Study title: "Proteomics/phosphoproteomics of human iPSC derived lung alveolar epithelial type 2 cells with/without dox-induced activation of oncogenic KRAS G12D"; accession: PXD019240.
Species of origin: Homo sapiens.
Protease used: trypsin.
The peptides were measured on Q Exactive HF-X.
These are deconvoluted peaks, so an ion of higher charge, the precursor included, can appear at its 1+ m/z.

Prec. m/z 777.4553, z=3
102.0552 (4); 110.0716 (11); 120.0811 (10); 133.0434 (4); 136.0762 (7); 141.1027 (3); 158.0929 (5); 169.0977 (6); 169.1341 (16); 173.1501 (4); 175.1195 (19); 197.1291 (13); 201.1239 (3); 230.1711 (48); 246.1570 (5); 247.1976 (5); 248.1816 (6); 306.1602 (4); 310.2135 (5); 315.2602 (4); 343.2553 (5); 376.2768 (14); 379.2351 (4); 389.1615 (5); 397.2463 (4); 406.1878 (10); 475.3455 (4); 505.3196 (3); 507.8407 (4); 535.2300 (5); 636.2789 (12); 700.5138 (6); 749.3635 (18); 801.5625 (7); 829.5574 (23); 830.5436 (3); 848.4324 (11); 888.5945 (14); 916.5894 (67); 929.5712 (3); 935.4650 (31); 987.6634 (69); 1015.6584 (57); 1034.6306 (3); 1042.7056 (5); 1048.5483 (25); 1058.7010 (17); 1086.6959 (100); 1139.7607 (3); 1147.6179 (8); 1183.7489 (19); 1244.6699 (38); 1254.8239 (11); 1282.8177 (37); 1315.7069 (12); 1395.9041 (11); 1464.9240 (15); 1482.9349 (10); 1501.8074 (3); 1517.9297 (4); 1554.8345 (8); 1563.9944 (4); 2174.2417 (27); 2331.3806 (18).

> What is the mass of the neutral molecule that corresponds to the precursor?
Computed: 2329.344 Da. Method: (m/z − 1.00728) × 3.

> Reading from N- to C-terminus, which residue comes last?
Arginine [R].

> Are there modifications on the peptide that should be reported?
Yes, modified as follows: a TMT 6/10/11-plex tag on the N-terminus, a TMT 6/10/11-plex tag on K2 and carbamidomethylation on C15.

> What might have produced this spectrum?
1. [+229.1629]-LK[+229.1629]ESVAPVLSVLTEC[+57.0215]AR [99%]

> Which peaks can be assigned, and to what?
102.0552 -> E immonium; 133.0434 -> C(cam) immonium; 141.1027 -> int. AP-CO; 158.0929 -> y1-NH3; 169.0977 -> int. AP; 169.1341 -> int. PV-CO; 175.1195 -> y1; 197.1291 -> int. PV; 201.1239 -> int. LS; 230.1711 -> tag ion; 246.1570 -> y2; 310.2135 -> int. PVL; 315.2602 -> a1; 343.2553 -> b1; 389.1615 -> y3-NH3; 397.2463 -> int. PVLS; 406.1878 -> y3; 535.2300 -> y4; 636.2789 -> y5; 700.5138 -> b2; 749.3635 -> y6; 801.5625 -> a3; 829.5574 -> b3; 848.4324 -> y7; 888.5945 -> a4; 916.5894 -> b4; 935.4650 -> y8; 987.6634 -> a5; 1015.6584 -> b5; 1048.5483 -> y9; 1058.7010 -> a6; 1086.6959 -> b6; 1147.6179 -> y10; 1183.7489 -> b7; 1244.6699 -> y11; 1254.8239 -> a8; 1282.8177 -> b8; 1315.7069 -> y12; 1395.9041 -> b9; 1464.9240 -> b10-H2O; 1482.9349 -> b10; 1501.8074 -> y14; 1563.9944 -> b11-H2O

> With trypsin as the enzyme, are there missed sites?
The sequence shows 1: after K2.

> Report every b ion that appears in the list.
b1, b2, b3, b4, b5, b6, b7, b8, b9 and b10.

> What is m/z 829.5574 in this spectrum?
The signal at m/z 829.5574 is annotated b3: the first 3 residues (LKE), charge 1+.

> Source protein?
Chaperone Ric-8A (RIC8A, Q9NPQ8), residues 327 to 343.